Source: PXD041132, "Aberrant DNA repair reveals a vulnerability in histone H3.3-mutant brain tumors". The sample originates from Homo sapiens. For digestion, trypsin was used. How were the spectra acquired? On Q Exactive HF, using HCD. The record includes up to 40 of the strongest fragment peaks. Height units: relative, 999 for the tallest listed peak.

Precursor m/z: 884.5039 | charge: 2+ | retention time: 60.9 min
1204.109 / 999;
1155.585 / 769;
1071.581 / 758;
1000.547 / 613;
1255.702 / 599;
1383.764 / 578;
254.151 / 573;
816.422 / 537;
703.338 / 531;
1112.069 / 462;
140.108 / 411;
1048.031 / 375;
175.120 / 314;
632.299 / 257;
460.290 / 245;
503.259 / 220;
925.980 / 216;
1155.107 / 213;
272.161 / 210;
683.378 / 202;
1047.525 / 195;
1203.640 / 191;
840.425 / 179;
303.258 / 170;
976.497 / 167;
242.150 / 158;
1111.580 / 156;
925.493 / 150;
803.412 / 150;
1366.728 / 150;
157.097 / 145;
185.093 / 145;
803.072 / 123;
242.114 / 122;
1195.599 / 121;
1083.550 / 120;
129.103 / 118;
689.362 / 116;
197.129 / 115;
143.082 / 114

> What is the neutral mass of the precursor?
A neutral mass of 1766.993 Da follows from (m/z − 1.00728) × 2.

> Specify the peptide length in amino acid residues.
The peptide has 15 residues.

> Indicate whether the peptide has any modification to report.
Yes; propionylation on K6 and propionylation on K8.

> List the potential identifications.
ASLIQK(prop)AK(prop)LAEQAER
Match confidence: fairly high

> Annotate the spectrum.
1071.581 y9, 1000.547 y8, 1255.702 y10, 1383.764 y11, 254.151 b3-H2O, 816.422 y7, 703.338 y6, 175.120 y1, 632.299 y5, 503.259 y4, 272.161 b3, 683.378 y11-H2O++, 242.150 IQ internal, 1366.728 y11-NH3

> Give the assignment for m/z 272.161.
m/z 272.161, ion b3, the first 3 residues (ASL), charge 1+.

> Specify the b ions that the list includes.
b3.

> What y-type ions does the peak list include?
y1, y4, y5, y6, y7, y8, y9, y10 and y11.

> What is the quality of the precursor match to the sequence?
m/z (calc) = 884.5018; error = +2.4 ppm.